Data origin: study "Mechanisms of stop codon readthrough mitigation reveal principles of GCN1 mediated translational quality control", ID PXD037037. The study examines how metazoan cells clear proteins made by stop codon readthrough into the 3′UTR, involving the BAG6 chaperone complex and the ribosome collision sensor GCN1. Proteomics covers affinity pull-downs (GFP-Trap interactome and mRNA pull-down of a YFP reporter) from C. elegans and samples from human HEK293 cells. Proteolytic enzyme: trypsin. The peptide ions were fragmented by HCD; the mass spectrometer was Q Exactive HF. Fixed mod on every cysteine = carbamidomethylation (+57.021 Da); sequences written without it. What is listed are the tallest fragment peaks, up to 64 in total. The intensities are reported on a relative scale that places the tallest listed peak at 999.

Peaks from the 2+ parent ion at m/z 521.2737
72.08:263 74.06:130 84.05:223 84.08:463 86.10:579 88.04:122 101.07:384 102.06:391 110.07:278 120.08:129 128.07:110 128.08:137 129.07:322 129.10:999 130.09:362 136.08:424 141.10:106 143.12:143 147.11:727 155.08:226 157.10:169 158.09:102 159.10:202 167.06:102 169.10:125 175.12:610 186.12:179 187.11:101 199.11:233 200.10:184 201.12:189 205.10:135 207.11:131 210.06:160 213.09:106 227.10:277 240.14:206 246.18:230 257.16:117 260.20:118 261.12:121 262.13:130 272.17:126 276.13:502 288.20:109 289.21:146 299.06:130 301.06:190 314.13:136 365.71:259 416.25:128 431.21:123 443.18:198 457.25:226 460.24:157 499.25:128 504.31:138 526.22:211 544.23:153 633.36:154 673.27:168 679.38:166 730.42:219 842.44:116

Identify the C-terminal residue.
K = lysine.

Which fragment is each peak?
{"immonium E-H2O": 84.05, "immonium K-NH3": 84.08, "a(2)+": 101.07, "immonium E": 102.06, "immonium F": 120.08, "b(2)+": 129.07, "y(1)-H2O+": 129.10, "y(1)-NH3+": 130.09, "immonium Y": 136.08, "y(1)+": 147.11, "b(3)+": 200.10, "y(5)+": 679.38, "y(6)+": 842.44}

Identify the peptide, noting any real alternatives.
GAAYFEQKK
Confidence: 0.95
Competing matches: -

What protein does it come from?
Large ribosomal subunit protein uL13 (rpl-13A, Q27389, Caenorhabditis elegans), residues 164 to 172.